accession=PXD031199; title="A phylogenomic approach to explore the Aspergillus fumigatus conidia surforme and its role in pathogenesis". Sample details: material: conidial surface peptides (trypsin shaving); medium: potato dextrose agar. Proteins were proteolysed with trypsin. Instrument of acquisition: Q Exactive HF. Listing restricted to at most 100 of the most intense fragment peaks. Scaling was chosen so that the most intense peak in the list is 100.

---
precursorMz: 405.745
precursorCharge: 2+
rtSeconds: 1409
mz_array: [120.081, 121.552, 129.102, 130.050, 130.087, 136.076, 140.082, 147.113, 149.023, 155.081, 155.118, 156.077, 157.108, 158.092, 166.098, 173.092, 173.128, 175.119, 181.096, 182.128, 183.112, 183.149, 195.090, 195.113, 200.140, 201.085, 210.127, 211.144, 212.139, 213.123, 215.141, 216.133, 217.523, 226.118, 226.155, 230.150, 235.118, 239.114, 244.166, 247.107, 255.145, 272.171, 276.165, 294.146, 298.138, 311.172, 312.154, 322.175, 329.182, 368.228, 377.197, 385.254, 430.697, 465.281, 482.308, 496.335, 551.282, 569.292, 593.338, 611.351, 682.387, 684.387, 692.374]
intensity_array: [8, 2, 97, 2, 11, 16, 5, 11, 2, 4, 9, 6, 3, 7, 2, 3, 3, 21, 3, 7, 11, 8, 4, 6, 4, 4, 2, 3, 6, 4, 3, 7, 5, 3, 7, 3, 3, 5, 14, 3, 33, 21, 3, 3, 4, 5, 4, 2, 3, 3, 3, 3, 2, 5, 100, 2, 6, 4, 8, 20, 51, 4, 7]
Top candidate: KAEPLPR - 0.99
Mods: none | Theoretical neutral mass: 809.4759 Da | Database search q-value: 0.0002 | Observed mass: 809.475 Da
Assigned peaks: 157.108 y1-18, 158.092 y1-17, 173.092 int. AE-28, 175.119 y1, 182.128 b2-18, 183.112 b2-17, 183.149 int. PL-28, 200.140 b2, 201.085 int. AE, 211.144 int. PL, 255.145 y2-17, 272.171 y2, 298.138 int. AEP, 311.172 b3-18, 312.154 b3-17, 329.182 b3, 368.228 y3-17, 385.254 y3, 465.281 y4-17, 482.308 y4, 593.338 y5-18, 611.351 y5, 682.387 y6